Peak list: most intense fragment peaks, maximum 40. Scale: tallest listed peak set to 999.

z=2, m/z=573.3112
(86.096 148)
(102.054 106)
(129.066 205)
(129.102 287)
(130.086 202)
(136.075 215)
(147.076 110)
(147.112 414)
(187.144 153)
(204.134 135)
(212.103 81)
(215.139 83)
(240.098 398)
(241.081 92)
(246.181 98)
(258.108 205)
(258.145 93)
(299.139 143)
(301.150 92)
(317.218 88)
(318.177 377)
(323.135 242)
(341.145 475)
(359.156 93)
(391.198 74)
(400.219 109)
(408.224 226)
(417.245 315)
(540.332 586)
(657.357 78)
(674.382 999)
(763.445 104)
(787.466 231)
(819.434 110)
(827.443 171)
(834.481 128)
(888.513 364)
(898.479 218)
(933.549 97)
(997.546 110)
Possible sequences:
1) EQTITGVVNGK - near certain
PTMs: none | Chemical formula: C48H84N14O18 | Calculated monoisotopic mass: 1144.6088 Da | Precursor error: -0.8 ppm | Explained intensity: 64% | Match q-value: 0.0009 | Residues the ladder does not order: E1-Q2, T5-V7
Fragment assignments: 147.112 (y1) | 204.134 (y2) | 318.177 (y3) | 417.245 (y4) | 674.382 (y7) | 787.466 (y8) | 888.513 (y9) | 258.108 (b2) | 359.156 (b3) | 129.102 (y1-H2O) | 130.086 (y1-NH3) | 301.150 (y3-NH3) | 400.219 (y4-NH3) | 657.357 (y7-NH3) | 240.098 (b2-H2O) | 241.081 (b2-NH3) | 341.145 (b3-H2O) | 102.054 (a1) | 187.144 (int(TI-CO)) | 215.139 (int(TI)) | 258.145 (int(TGV)) | 86.096 (imm(L/I))
Further peaks fit a co-eluting peptide: RPLM(+15.99)ALEAVK, 2+, precursor 572.33. Ions: 246.181 (y2) | 317.218 (y3) | 827.443 (b7) | 898.479 (b8) | 997.546 (b9)

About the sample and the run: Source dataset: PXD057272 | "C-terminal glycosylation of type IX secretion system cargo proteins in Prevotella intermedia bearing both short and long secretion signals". The sample is from Prevotella intermedia ATCC 25611 = DSM 20706. The study characterises C-terminal glycosylation and signal cleavage of type IX secretion system cargo proteins in Prevotella intermedia, which carry short or long C-terminal signal domains. Membrane and outer membrane vesicle fractions were partially deglycosylated, separated by SDS-PAGE into gel segments and analysed by LC-MS/MS; culture fluid proteins below 10 kDa were analysed to locate cleavage sites. Peptides were generated by digestion with trypsin. The spectra were recorded on Orbitrap Fusion Lumos.